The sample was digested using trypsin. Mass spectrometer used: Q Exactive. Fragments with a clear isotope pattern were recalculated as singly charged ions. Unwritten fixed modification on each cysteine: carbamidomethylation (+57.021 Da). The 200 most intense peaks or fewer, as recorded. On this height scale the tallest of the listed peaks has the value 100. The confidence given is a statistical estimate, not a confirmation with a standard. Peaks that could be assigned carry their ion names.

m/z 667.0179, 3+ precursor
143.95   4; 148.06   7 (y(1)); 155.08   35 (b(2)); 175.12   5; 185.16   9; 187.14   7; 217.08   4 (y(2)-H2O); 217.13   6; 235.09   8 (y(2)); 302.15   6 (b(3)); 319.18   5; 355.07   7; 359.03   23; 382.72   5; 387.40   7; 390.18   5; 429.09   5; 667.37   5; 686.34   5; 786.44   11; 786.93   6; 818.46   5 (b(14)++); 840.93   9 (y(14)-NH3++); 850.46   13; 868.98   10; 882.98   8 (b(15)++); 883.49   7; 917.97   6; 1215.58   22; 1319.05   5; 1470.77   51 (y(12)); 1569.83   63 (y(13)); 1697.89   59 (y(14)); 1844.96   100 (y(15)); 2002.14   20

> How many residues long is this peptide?
Number of residues: 17.

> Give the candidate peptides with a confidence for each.
GPFQVVRPPLRQPYESE
Match confidence: 0.99

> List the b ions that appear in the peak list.
b2, b3, b14 and b15.

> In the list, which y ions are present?
y1, y2, y12, y13, y14 and y15.

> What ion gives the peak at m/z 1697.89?
You are looking at y(14) at m/z 1697.89, which corresponds to the last 14 residues (QVVRPPLRQPYESE), charge 1+.